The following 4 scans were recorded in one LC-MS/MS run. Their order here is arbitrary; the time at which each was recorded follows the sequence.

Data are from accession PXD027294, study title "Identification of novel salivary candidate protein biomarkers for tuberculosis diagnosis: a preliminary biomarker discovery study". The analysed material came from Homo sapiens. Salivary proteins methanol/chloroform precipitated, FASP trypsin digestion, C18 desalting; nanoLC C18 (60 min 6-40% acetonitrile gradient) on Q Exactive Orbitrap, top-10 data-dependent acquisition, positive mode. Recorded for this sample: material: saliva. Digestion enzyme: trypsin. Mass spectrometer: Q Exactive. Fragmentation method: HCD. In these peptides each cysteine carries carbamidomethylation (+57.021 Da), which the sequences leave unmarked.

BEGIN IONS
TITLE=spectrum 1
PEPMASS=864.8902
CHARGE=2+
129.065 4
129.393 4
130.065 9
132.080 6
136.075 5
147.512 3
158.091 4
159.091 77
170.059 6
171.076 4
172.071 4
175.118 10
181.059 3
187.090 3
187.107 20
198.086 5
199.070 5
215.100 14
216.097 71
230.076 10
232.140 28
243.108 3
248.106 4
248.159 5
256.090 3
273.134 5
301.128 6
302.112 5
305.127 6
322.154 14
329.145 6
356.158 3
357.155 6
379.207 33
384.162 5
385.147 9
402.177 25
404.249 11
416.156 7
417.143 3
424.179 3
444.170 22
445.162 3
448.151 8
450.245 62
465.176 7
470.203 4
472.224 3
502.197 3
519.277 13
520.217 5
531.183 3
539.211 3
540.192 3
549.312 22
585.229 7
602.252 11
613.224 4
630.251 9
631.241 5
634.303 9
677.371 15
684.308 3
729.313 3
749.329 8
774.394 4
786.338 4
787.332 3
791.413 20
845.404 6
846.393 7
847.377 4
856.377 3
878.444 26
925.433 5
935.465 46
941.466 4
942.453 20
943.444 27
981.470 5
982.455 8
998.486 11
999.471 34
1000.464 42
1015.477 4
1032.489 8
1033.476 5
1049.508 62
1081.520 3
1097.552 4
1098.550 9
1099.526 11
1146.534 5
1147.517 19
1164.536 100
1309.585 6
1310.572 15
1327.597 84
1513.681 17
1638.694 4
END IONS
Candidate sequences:
1. TNWYDNGSNQVAFGR (99%)
Fragment annotation: {"175.12": "y1 +R", "232.14": "y2 +G", "379.21": "y3 +F", "450.25": "y4 +A", "549.31": "y5 +V", "677.37": "y6 +Q", "791.41": "y7 +N", "878.44": "y8 +S", "935.47": "y9 +G", "1049.51": "y10 +N", "1164.54": "y11 +D", "1327.60": "y12 +Y", "1513.68": "y13 +W", "216.10": "b2 +TN", "402.18": "b3 +W", "158.09": "y1-NH3", "774.39": "y7-NH3", "1032.49": "y10-NH3", "1146.53": "y11-H2O", "1147.52": "y11-NH3", "1309.59": "y12-H2O", "1310.57": "y12-NH3", "198.09": "b2-H2O", "199.07": "b2-NH3", "384.16": "b3-H2O", "385.15": "b3-NH3", "856.38": "precursor-NH3^2+", "172.07": "int. NG", "230.08": "int. DN", "243.11": "int. NQ", "273.13": "int. NW-CO", "301.13": "int. NW", "465.18": "int. WYD", "136.08": "immonium Y", "159.09": "immonium W"}
tR = 50.1 min

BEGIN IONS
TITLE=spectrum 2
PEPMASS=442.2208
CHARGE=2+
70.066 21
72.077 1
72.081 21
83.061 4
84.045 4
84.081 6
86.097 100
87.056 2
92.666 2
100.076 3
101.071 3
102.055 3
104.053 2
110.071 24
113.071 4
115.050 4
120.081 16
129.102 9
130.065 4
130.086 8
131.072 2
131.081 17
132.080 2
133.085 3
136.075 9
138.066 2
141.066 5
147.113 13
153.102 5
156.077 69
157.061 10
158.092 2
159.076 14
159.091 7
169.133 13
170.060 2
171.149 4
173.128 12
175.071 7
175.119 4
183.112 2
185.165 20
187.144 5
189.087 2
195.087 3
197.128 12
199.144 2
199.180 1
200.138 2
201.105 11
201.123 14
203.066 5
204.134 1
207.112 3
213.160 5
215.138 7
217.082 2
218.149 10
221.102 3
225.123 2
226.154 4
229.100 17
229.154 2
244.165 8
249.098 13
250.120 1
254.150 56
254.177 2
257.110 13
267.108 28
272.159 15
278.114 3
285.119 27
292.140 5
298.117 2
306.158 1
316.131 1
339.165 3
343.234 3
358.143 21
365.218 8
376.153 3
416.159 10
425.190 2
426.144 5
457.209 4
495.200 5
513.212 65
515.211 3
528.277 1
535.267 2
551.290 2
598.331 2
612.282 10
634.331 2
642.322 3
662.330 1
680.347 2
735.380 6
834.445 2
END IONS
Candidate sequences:
1. ASLVPMEH (99%)
Fragment annotation: {"156.08": "y1 +H", "285.12": "y2 +E", "416.16": "y3 +M", "513.21": "y4 +P", "257.11": "y4^2+", "612.28": "y5 +V", "159.08": "b2 +AS", "272.16": "b3 +L", "138.07": "y1-H2O", "267.11": "y2-H2O", "495.20": "y4-H2O", "141.07": "b2-H2O", "254.15": "b3-H2O", "131.08": "a2", "244.17": "a3", "169.13": "int. VP-CO", "173.13": "int. SL-CO", "183.11": "int. SL-H2O", "185.17": "int. LV-CO", "197.13": "int. VP", "201.11": "int. PM-CO", "201.12": "int. SL", "213.16": "int. LV", "229.10": "int. PM", "358.14": "int. PME", "457.21": "int. VPME", "70.07": "immonium P", "72.08": "immonium V", "84.05": "immonium E-H2O", "86.10": "immonium L/I", "102.06": "immonium E", "104.05": "immonium M", "110.07": "immonium H"}
tR = 33.8 min

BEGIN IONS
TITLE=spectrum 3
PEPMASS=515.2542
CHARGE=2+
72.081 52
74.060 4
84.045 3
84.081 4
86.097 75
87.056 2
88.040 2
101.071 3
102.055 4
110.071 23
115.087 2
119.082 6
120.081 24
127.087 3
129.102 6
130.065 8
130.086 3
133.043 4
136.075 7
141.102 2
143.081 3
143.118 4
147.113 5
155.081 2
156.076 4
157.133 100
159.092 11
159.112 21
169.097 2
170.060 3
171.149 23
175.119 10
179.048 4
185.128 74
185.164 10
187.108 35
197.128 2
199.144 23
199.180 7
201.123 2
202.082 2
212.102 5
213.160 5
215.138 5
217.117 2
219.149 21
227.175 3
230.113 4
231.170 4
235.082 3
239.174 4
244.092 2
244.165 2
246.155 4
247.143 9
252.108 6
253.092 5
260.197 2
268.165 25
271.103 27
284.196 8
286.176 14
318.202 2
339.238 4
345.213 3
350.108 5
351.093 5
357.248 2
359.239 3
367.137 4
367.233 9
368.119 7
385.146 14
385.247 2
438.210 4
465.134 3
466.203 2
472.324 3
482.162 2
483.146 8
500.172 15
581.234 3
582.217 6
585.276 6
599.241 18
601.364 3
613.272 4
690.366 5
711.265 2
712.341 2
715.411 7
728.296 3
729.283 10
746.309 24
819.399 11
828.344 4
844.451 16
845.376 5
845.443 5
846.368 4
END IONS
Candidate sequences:
1. ALVFVDNHD (99%)
Fragment annotation: {"271.10": "y2 +HD", "385.15": "y3 +N", "500.17": "y4 +D", "599.24": "y5 +V", "746.31": "y6 +F", "845.38": "y7 +V", "185.13": "b2 +AL", "284.20": "b3 +V", "253.09": "y2-H2O", "367.14": "y3-H2O", "368.12": "y3-NH3", "482.16": "y4-H2O", "483.15": "y4-NH3", "581.23": "y5-H2O", "582.22": "y5-NH3", "728.30": "y6-H2O", "729.28": "y6-NH3", "828.34": "y7-NH3", "157.13": "a2", "185.16": "int. LV-CO", "213.16": "int. LV", "219.15": "int. VF-CO", "247.14": "int. VF", "252.11": "int. NH", "466.20": "int. VDNH", "72.08": "immonium V", "86.10": "immonium L/I", "87.06": "immonium N", "88.04": "immonium D", "110.07": "immonium H", "120.08": "immonium F"}
tR = 40.8 min

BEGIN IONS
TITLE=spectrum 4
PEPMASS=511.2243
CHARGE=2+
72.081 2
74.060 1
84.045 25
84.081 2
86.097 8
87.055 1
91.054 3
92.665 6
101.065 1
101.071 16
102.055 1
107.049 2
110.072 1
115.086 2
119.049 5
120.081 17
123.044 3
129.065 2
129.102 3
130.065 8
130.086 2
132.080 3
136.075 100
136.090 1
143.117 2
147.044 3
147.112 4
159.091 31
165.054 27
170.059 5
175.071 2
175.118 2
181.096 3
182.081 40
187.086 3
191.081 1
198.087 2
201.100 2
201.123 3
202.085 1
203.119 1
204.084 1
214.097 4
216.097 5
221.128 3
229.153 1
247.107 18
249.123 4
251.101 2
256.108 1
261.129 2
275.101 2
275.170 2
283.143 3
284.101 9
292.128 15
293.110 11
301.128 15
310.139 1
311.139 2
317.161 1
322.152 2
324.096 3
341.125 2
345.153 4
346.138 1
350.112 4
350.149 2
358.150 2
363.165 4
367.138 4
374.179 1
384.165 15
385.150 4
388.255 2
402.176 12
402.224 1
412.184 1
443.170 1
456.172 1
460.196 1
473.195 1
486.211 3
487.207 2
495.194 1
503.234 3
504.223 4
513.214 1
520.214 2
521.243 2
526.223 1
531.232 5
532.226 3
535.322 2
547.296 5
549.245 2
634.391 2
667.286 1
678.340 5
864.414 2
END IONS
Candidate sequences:
1. WNTFYQY (98%)
Fragment annotation: {"182.08": "y1 +Y", "310.14": "y2 +Q", "301.13": "b2 +WN", "402.18": "b3 +T", "549.25": "b4 +F", "292.13": "y2-H2O", "293.11": "y2-NH3", "456.17": "y3-NH3", "284.10": "b2-NH3", "384.17": "b3-H2O", "385.15": "b3-NH3", "531.23": "b4-H2O", "374.18": "a3", "198.09": "int. NT-H2O", "216.10": "int. NT", "221.13": "int. TF-CO", "249.12": "int. TF", "283.14": "int. FY-CO", "311.14": "int. FY", "345.15": "int. NTF-H2O", "363.17": "int. NTF", "412.18": "int. TFY", "74.06": "immonium T", "84.05": "immonium Q-NH3", "87.06": "immonium N", "101.07": "immonium Q", "120.08": "immonium F", "136.08": "immonium Y", "159.09": "immonium W"}
tR = 60.3 min